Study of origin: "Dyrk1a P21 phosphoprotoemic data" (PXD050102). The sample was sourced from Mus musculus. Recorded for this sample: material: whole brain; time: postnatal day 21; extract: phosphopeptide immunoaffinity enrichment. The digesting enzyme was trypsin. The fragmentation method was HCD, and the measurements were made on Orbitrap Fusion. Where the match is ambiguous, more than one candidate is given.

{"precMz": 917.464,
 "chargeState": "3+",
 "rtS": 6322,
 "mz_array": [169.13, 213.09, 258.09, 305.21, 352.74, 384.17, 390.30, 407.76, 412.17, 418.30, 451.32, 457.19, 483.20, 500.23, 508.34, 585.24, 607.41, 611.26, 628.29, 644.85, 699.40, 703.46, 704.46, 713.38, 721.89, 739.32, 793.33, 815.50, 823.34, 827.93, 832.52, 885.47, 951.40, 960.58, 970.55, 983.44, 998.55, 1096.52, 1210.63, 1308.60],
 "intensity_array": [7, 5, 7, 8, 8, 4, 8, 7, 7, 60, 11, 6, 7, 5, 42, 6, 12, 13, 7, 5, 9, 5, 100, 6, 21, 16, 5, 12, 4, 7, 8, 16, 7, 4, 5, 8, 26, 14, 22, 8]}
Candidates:
#1 [TMTpro]-LPS[Phospho]DGELPDPGPC[Carbamidomethyl]AQQPVGK[TMTpro] (99%)
Modifications: a TMTpro tag on the N-terminus, phosphorylation on S3, carbamidomethylation on C13 and a TMTpro tag on K20
Chemical formula: C104[13C]14H191N26[15N]4O40PS
Calculated monoisotopic mass: 2749.3643 Da
Matched intensity: 86%
Bond coverage: 11 of 19
Protein match: MKIAA4127 protein (Bltp3a, Q570Z6)
Residues: 1021-1040
Observed mass: 2749.370 Da
Annotation:
* 213.09 = internal PD
* 258.09 = internal PC[Carbamidomethyl]
* 305.21 = intact tag
* 352.74 = y4++
* 390.30 = a1
* 412.17 = internal PGPC[Carbamidomethyl]
* 418.30 = b1
* 451.32 = y1
* 457.19 = internal PC[Carbamidomethyl]AQ
* 483.20 = internal PGPC[Carbamidomethyl]A
* 508.34 = y2
* 585.24 = internal PC[Carbamidomethyl]AQQ
* 607.41 = y3
* 611.26 = internal PGPC[Carbamidomethyl]AQ
* 644.85 = y9++
* 699.40 = b4-H3PO4
* 704.46 = y4
* 713.38 = y11-NH3++
* 721.89 = y11++
* 815.50 = y5-NH3
* 827.93 = y13++
* 832.52 = y5
* 885.47 = b6-H3PO4
* 960.58 = y6
* 983.44 = b6
* 998.55 = b7-H3PO4
* 1096.52 = b7
* 1210.63 = b9-H3PO4
* 1308.60 = b9